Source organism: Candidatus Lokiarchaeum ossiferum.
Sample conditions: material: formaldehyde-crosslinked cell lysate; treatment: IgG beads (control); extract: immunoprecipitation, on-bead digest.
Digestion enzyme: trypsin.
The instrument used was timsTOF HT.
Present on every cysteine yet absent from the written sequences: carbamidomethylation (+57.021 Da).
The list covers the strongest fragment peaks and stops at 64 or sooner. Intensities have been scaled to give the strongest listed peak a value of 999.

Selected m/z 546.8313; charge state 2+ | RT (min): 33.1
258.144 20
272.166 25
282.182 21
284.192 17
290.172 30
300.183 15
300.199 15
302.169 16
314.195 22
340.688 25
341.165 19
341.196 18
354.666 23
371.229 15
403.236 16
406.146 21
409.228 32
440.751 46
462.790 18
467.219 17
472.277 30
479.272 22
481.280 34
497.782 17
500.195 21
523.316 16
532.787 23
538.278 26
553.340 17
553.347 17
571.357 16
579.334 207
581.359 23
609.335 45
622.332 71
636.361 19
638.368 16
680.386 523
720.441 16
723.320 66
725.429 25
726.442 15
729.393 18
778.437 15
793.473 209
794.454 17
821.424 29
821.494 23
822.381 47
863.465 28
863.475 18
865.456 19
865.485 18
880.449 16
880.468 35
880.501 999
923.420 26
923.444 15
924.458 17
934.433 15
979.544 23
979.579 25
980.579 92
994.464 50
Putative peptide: IVSITGLHPR (confidence 0.99)
Chemical formula: C49H85N15O13
Theoretical neutral mass: 1091.6451 Da
Share of listed intensity explained: 64%
Bonds covered: 7 of 9
Source protein: Bifunctional protein GlmU (NEF87_004331, A0ABY6HZN9)
Protein positions: 150-159
Protein's organism: Candidatus Lokiarchaeum
Order not shown by the fragments: G6-L7, P9-R10
Assigned peaks: 272.166: y2, 409.228: y3, 579.334: y5, 290.172: y5 2+, 680.386: y6, 793.473: y7, 880.501: y8, 440.751: y8 2+, 979.579: y9, 821.494: b8, 863.475: y8-NH3, 481.280: y9-H2O 2+, 282.182: b3-H2O, 553.340: b6-H2O, 302.169: int. SIT